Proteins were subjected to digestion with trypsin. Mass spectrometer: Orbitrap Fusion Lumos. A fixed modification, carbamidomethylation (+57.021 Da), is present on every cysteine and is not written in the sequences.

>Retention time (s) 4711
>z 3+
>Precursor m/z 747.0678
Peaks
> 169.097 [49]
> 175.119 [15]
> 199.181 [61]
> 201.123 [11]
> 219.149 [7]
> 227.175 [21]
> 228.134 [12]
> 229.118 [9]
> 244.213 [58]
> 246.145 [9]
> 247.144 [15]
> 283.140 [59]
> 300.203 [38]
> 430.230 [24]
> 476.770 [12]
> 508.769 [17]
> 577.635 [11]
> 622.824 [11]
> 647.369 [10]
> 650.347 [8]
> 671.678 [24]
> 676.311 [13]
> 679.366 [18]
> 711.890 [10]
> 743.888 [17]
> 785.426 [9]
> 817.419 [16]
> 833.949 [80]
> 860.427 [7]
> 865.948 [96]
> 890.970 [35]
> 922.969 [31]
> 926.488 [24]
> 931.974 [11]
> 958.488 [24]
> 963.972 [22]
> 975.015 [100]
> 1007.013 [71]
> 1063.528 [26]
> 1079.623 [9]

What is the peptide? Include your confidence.
ILPANPFEILDRPGVGEVM(ox)R - almost certain

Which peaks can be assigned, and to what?
ion	m/z
y_1	175.119
y_8	860.427
y_9^2	508.769
y_11^2	622.824
y_12^2	679.366
y_13^2	743.888
y_14^2	817.419
y_15^2	865.948
y_16^2	922.969
y_17^2	958.488
y_18^2	1007.013
y_18^3	671.678
b_2	227.175
y_9-CH4SO^2	476.770
y_12-CH4SO^2	647.369
y_13-CH4SO^2	711.890
y_14-CH4SO^2	785.426
y_15-CH4SO^2	833.949
y_16-CH4SO^2	890.970
y_17-CH4SO^2	926.488
y_18-CH4SO^2	975.015
a_2	199.181
PAN internal	283.140